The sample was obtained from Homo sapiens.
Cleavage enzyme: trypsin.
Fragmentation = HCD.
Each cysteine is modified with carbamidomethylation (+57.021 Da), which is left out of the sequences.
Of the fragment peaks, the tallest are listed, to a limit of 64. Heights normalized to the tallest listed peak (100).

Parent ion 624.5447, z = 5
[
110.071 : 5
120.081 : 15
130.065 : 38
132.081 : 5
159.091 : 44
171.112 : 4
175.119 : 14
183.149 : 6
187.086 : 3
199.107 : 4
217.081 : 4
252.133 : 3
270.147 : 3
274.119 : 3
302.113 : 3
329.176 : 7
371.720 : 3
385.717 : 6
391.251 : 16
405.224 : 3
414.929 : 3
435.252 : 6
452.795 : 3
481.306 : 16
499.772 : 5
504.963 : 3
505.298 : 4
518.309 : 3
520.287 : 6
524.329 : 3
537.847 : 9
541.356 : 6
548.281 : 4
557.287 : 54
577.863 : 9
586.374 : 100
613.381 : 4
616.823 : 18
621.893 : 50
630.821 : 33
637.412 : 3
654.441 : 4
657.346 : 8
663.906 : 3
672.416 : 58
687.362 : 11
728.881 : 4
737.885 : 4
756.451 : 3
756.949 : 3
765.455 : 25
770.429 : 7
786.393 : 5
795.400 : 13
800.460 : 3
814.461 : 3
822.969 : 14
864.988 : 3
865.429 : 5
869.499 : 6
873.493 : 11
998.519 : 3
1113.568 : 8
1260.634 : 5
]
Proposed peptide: PTAIHHIVEDFLTDWTAPIGHILPLRR [secure]
Modified residues: none | Chemical formula: C145H224N40O37 | Mass error: -0.2 ppm | Bonds covered: 21 of 26 | Protein: FAD-dependent oxidoreductase domain-containing protein 2 (FOXRED2, Q8IWF2) | Neutral mass: 3117.687 Da | Stretches of unproven order: P1-T2, I4-H5, H21-I22, P24-R26
Fragment ions: y1 +R 175.119; y4 +PLR 541.356; y5 +L 654.441; y7^2 +HI 452.795; y8^2 +G 481.306; y9^2 +I 537.847; y10^2 +P 586.374; y10^3 391.251; y11^2 +A 621.893; y11^3 414.929; y12^2 +T 672.416; y13^2 +W 765.455; y14^2 +D 822.969; y15^2 +T 873.493; b2 +PT 199.107; b3 +A 270.147; b5 +IH 520.287; b6 +H 657.346; b6^2 329.176; b7 +I 770.429; b7^2 385.717; b8 +V 869.499; b8^2 435.252; b9^2 +E 499.772; b10 +D 1113.568; b10^2 557.287; b11 +F 1260.634; b11^2 630.821; b12^2 +L 687.362; b13^2 +T 737.885; b14^2 +D 795.400; y4-NH3 524.329; y5-NH3 637.412; y10-NH3^2 577.863; y11-NH3^2 613.381; y12-NH3^2 663.906; y13-H2O^2 756.451; y13-NH3^2 756.949; y14-NH3^2 814.461; b3-H2O 252.133; b10-H2O^2 548.281; b13-H2O^2 728.881; b14-H2O^2 786.393; a2 171.112; int TD 217.081; int DW-CO 274.119; int DW 302.113; int PIGH 405.224; int PIGHI 518.309; Imm-H 110.071; Imm-F 120.081; Imm-W 159.091